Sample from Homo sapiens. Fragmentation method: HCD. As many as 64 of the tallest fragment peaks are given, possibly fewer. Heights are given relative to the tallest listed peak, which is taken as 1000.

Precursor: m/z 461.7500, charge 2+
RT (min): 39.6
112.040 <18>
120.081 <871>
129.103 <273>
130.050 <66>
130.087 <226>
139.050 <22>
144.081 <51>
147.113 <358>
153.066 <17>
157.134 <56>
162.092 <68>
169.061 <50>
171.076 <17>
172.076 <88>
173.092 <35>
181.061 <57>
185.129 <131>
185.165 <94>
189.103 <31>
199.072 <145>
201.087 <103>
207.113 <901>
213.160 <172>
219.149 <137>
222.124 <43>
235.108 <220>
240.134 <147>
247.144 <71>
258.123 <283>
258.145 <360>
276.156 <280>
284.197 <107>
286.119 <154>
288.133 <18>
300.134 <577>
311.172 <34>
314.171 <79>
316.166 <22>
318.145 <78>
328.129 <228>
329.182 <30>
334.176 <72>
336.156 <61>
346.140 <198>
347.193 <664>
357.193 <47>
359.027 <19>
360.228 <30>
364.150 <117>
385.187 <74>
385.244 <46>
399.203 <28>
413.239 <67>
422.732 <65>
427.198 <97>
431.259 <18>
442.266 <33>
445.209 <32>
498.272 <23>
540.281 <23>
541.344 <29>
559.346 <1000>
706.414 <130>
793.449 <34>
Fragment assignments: y1 +K 147.11 | y2 +E 276.16 | y3 +A 347.19 | y5 +VL 559.35 | y6 +F 706.41 | y7 +S 793.45 | b1 +[Acetyl]-S 130.05 | b3 +SF 364.15 | y1-H2O 129.10 | y1-NH3 130.09 | y2-H2O 258.15 | y3-H2O 329.18 | y4-H2O 442.27 | b2-H2O 199.07 | b3-H2O 346.14 | b4-H2O 445.21 | a3 336.16 | internal-LA-CO 157.13 | internal-AE-CO 173.09 | internal-LA 185.13 | internal-VL-CO 185.17 | internal-AE 201.09 | internal-SF-CO 207.11 | internal-VL 213.16 | internal-FV-CO 219.15 | internal-SF 235.11 | internal-FV 247.14 | internal-VLA 284.20 | internal-LAE 314.17 | internal-SFV-H2O 316.17 | internal-SFV 334.18 | internal-FVL 360.23 | internal-VLAE 413.24 | immonium F 120.08
Best match: [Acetyl]-SSFVLAEK (99%)
Molecular formula: C42H67N9O14
Mass error: +5.1 ppm
Intensity explained: 75%
Backbone bonds with an ion: 6 of 7
Protein match: Fatty acid synthase (FASN, P49327)
Protein positions: 2107-2114
Precursor neutral mass: 921.485 Da
Residues the ladder does not order: V4-L5